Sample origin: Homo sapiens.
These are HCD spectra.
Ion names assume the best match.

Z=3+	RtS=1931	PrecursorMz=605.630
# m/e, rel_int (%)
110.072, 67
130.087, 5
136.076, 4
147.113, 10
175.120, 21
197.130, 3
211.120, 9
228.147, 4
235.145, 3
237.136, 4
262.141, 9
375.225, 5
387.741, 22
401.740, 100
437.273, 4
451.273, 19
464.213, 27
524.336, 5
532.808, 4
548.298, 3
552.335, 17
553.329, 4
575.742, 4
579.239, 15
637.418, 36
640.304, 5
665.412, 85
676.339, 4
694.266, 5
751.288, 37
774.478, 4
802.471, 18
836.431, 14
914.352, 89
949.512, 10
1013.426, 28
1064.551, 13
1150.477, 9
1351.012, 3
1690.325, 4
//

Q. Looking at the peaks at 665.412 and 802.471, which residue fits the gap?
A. A gap of 137.059 fits histidine (H), residue mass 137.059.

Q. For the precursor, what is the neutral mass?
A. First m/z − 1.00728, then × 3: 1813.868 Da.

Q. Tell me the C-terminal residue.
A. Arginine, symbol R.

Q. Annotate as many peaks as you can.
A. y1 at 175.12 | y4 at 464.21 | y5 at 579.24 | y6 at 694.27 | y7 at 751.29 | y8 at 914.35 | y9 at 1013.43 | y10 at 1150.48 | y10 2+ at 575.74 | b2 at 228.15 | b6 at 552.34 | b7 at 665.41 | b8 at 802.47 | b8 2+ at 401.74 | b9 2+ at 451.27 | b10 2+ at 532.81 | b13 2+ at 676.34 | b2-NH3 at 211.12 | a6 at 524.34 | a7 at 637.42 | a8 at 774.48 | int. HV at 237.14 | imm H at 110.07 | imm Y at 136.08

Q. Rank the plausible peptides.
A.
* ARPGGIIHVYGDDSSDR [90%]

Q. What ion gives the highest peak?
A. mz=401.740; ion=b8 2+; description=the first 8 residues (ARPGGIIH), charge 2+

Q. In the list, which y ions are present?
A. y1, y4, y5, y6, y7, y8, y9 and y10.